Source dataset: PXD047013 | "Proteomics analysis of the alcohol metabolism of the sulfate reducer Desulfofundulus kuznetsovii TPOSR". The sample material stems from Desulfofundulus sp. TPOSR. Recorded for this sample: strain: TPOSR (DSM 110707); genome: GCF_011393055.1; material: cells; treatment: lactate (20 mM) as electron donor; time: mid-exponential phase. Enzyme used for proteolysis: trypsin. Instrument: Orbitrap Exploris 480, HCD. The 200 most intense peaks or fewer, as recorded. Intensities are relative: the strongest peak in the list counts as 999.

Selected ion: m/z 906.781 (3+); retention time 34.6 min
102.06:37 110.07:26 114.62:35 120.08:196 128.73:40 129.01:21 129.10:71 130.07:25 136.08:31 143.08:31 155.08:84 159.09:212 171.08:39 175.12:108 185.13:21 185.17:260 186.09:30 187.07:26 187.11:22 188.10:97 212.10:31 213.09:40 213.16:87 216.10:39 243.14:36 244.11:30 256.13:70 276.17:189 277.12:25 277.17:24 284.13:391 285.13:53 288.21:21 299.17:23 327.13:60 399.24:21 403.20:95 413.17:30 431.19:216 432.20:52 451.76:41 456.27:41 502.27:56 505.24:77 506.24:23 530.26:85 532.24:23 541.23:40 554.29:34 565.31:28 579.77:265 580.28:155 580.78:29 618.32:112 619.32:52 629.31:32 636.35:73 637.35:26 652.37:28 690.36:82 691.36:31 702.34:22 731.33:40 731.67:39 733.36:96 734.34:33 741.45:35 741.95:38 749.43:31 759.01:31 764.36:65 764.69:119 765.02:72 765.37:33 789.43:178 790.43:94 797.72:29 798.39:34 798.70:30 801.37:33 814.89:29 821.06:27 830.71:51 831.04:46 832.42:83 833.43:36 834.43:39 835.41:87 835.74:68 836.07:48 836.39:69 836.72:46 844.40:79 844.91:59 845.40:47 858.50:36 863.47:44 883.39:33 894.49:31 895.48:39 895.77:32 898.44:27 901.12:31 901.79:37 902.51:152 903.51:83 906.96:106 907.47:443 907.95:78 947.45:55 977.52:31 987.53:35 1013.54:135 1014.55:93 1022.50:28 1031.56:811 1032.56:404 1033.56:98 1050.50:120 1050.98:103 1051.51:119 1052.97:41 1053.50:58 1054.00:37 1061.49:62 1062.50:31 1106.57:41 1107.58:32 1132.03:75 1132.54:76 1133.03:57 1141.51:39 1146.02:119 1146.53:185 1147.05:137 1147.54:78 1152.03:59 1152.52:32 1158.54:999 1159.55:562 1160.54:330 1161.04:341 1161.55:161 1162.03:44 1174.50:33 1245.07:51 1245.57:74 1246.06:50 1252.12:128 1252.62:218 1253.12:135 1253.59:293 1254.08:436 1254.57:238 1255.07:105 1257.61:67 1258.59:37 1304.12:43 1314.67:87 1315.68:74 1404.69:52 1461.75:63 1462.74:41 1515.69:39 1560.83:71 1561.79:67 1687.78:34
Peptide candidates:
1) HPVVEQVLEPGEFVPNDVDLGGDTR, 90%
Modified residues: none | Monoisotopic mass: 2717.3297 Da | Share of listed intensity explained: 52% | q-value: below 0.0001 | Neutral mass: 2717.321 Da
Peak assignments:
y1 175.12
y2 276.17
y5 505.24
y6 618.32
y7 733.36
y8 832.42
y9 947.45
y10 1061.49
y11 1158.54
y11++ 579.77
y12 1257.61
y12++ 629.31
y13 1404.69
y16 1687.78
y16++ 844.40
b6 690.36
b7 789.43
b8 902.51
b8++ 451.76
b9 1031.56
b12 1314.67
b13 1461.75
y4-NH3 431.19
y4-NH3++ 216.10
y11-NH3 1141.51
b9-H2O 1013.54
int. PG 155.08
int. VL-CO 185.17
int. GE 187.07
int. PN 212.10
int. VL 213.16
int. LE 243.14
int. EF 277.12
int. EPG 284.13
int. PND 327.13
int. EPGE 413.17
int. PGEFV 530.26
int. PNDVD 541.23
int. PVVEQV 652.37
imm. E 102.06
imm. H 110.07
imm. F 120.08
y2 M+1 277.17
int. EPG M+1 285.13
y4-NH3 M+1 432.20
y5 M+1 506.24
y11++ M+1 580.28
y11++ M+2 580.78
y6 M+1 619.32
b6 M+1 691.36
b7 M+1 790.43
y16++ M+1 844.91
b8 M+1 903.51
b9-H2O M+1 1014.55
b9 M+1 1032.56
b9 M+2 1033.56
y11 M+1 1159.55
y11 M+2 1160.54
y11 M+3 1161.55
b12 M+1 1315.68